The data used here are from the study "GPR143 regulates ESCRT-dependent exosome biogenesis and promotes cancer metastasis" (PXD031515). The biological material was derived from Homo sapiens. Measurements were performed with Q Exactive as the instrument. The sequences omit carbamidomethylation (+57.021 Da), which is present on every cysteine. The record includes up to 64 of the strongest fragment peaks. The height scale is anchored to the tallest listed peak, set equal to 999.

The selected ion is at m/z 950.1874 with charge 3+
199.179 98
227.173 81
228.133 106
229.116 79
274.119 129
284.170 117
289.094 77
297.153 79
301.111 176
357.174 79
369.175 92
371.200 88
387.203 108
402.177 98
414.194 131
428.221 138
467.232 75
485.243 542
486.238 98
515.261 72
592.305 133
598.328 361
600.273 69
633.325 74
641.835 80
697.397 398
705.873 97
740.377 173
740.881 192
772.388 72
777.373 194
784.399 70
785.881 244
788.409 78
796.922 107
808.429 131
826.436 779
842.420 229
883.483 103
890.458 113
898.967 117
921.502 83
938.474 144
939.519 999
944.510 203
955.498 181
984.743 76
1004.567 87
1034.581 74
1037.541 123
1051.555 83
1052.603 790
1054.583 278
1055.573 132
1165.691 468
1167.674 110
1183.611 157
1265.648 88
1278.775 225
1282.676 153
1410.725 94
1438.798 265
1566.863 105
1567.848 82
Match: QGDIWNKLVEVQCLLLLEVLGGSHK
Certainty: 99%
Close rivals: none
Modifications: only the fixed ones; Formula: C128H210N34O37S; Explained intensity: 88%; Protein: Stalled ribosome sensor GCN1 (GCN1, Q92616); Residues: 135-159; Order not shown by the fragments: Q1-D3, N6-K7, H24-K25
Annotation: 284.170 y2; 371.200 y3; 428.221 y4; 485.243 y5; 598.328 y6; 697.397 y7; 826.436 y8; 939.519 y9; 1052.603 y10; 1165.691 y11; 1278.775 y12; 1438.798 y13; 1566.863 y14; 301.111 b3; 414.194 b4; 600.273 b5; 842.420 b7; 955.498 b8; 1054.583 b9; 1183.611 b10; 592.305 b10 2+; 1282.676 b11; 641.835 b11 2+; 1410.725 b12; 705.873 b12 2+; 785.881 b13 2+; 898.967 b15 2+; 467.232 y5-H2O; 808.429 y8-H2O; 921.502 y9-H2O; 1034.581 y10-H2O; 938.474 b8-NH3; 1037.541 b9-NH3; 1265.648 b11-NH3; 633.325 b11-NH3 2+; 777.373 b13-NH3 2+; 890.458 b15-NH3 2+; 944.510 precursor-NH3 3+; 199.179 internal-LL-CO; 227.173 internal-LL; 228.133 internal-VQ; 229.116 internal-DI; 274.119 internal-CL; 289.094 internal-QC; 357.174 internal-EVQ; 387.203 internal-CLL; 402.177 internal-QCL; 515.261 internal-QCLL; 486.238 y5 13C; 1055.573 b9 13C; 1567.848 y14 13C